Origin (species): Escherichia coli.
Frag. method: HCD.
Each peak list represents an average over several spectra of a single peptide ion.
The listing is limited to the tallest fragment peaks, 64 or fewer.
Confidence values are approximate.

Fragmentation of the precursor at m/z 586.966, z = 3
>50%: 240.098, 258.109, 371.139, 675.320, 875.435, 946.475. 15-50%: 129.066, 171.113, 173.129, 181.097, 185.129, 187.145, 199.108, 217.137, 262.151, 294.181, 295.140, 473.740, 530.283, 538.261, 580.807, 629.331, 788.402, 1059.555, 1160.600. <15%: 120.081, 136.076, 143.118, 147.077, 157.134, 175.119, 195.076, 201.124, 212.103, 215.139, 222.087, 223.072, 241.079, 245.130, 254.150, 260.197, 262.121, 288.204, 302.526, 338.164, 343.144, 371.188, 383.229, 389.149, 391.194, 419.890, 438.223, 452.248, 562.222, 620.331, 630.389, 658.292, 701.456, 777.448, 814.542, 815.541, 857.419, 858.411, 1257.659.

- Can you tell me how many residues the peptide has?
  Residue count: 15.

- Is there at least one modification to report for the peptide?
  No.

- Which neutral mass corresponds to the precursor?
  1757.876 Da = 3 × (m/z − 1.00728).

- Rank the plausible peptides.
  EQMLPTLASIHFESR, probability 99%

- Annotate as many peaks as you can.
  immonium F (120.081), int LA-CO (157.134), int PT-CO (171.113), int SI-CO (173.129), y1 (175.119), int PT-H2O (181.097), int LA (185.129), int TL-CO (187.145), int PT (199.108), int SI (201.124), int TL (215.139), int ML-CO (217.137), b2-H2O (240.098), b2-NH3 (241.079), int ML (245.130), b2 (258.109), y2 (262.151), y5 2+ (338.164), b3-H2O (371.139), int PTLA (383.229), b3 (389.149), y3 (391.194), y7 2+ (438.223), y8 2+ (473.740), y9 2+ (530.283), y4 (538.261), y10 2+ (580.807), y11-H2O 2+ (620.331), y11 2+ (629.331), y5-NH3 (658.292), y5 (675.320), y6 (788.402), y7-H2O (857.419), y7-NH3 (858.411), y7 (875.435), y8 (946.475), y9 (1059.555), y10 (1160.600), y11 (1257.659)

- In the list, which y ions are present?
  y1, y2, y3, y4, y5, y6, y7, y8, y9, y10 and y11.